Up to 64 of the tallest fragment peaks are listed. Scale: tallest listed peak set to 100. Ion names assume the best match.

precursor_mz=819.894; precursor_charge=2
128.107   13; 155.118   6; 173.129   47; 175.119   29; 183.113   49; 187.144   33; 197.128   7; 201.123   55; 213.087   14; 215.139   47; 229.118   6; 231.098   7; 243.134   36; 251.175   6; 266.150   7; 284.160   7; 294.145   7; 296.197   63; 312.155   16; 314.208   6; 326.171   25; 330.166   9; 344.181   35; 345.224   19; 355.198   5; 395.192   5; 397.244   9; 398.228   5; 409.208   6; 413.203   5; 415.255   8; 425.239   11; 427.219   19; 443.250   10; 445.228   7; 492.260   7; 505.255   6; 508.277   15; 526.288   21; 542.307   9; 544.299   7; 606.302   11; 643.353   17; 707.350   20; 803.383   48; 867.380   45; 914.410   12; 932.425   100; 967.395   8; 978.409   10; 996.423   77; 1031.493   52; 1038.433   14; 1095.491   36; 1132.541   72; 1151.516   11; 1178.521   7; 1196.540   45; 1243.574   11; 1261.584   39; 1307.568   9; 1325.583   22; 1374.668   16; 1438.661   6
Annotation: 175.119 -> y1; 345.224 -> y3; 492.260 -> y4; 606.302 -> y5; 707.350 -> y6; 867.380 -> y7; 996.423 -> y8; 1095.491 -> y9; 1196.540 -> y10; 1325.583 -> y11; 1438.661 -> y12; 201.123 -> b2; 314.208 -> b3; 443.250 -> b4; 544.299 -> b5; 542.307 -> y5-CH4SO; 643.353 -> y6-CH4SO; 803.383 -> y7-CH4SO; 932.425 -> y8-CH4SO; 978.409 -> y8-H2O; 1031.493 -> y9-CH4SO; 1132.541 -> y10-CH4SO; 1178.521 -> y10-H2O; 1261.584 -> y11-CH4SO; 1307.568 -> y11-H2O; 1374.668 -> y12-CH4SO; 183.113 -> b2-H2O; 296.197 -> b3-H2O; 425.239 -> b4-H2O; 526.288 -> b5-H2O; 173.129 -> a2; 415.255 -> a4; 187.144 -> TL-CO internal; 197.128 -> TL-H2O internal; 213.087 -> ET-H2O internal; 215.139 -> TL internal; 229.118 -> VE internal; 231.098 -> ET internal; 243.134 -> LE internal; 312.155 -> ETV-H2O internal; 326.171 -> TLE-H2O internal; 330.166 -> ETV internal; 344.181 -> TLE internal; 445.228 -> TLET internal
Candidate: VTLETVEC(+57.02)TNM(+15.99)GLR (99%)
Mods: carbamidomethylation on C8 and oxidation on M11
Calculated mass: 1637.7753 Da
Share of listed intensity explained: 87%
Bonds covered: 11 of 13

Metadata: Species listed for the study: Spodoptera frugiperda and Trichoplusia ni. Digestion protease: trypsin. Charge deconvolution was applied to those fragments whose charge was readable.